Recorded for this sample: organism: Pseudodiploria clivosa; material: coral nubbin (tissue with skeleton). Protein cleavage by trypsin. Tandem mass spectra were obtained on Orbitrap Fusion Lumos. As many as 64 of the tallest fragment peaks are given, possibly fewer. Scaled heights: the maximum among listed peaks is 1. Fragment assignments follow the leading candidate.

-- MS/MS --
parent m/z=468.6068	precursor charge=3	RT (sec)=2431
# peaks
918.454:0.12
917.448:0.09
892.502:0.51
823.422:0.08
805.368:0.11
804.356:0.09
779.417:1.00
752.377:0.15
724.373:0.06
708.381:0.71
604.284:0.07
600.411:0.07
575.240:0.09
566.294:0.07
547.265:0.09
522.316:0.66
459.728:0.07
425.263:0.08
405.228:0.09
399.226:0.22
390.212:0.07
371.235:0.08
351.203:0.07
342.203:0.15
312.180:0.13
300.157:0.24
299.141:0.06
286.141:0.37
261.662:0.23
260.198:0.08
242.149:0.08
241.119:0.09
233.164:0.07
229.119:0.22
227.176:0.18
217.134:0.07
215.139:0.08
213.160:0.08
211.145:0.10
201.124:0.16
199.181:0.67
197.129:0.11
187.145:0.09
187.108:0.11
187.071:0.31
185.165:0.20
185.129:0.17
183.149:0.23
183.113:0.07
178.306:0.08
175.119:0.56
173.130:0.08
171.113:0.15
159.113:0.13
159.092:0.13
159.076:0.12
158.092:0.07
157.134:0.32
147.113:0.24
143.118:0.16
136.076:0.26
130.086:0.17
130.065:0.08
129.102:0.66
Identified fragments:
mz,ion
779.417,y(7)
708.381,y(6)
199.181,a(2)
522.316,y(4)
175.119,y(1)
892.502,y(8)
286.141,int(DAV)
157.134,int(IA-CO)
187.071,int(DA)
300.157,int(LDA)
261.662,y(4)++
183.149,int(PI-CO)
229.119,int(LD)
399.226,int(LDAV)
185.165,int(VI-CO)
227.176,b(2)
185.129,int(IA)
143.118,int(AV-CO)
201.124,int(LD-CO)
342.203,b(3)
171.113,int(AV)
312.180,y(2)
159.076,int(DA-CO)
211.145,int(PI)
242.149,int(IAG)
213.160,int(VI)
425.263,y(3)
158.092,y(1)-NH3
390.212,y(7)++
Top hit: ILDAVIAGEPIHR
Confidence: 99%
PTMs: none
Chemical formula: C63H106N18O18
Monoisotopic mass: 1402.7932 Da
Mass error: +3.8 ppm
Intensity explained: 67%
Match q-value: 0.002
Order not fixed by the main ion series: A4-V5, G8-E9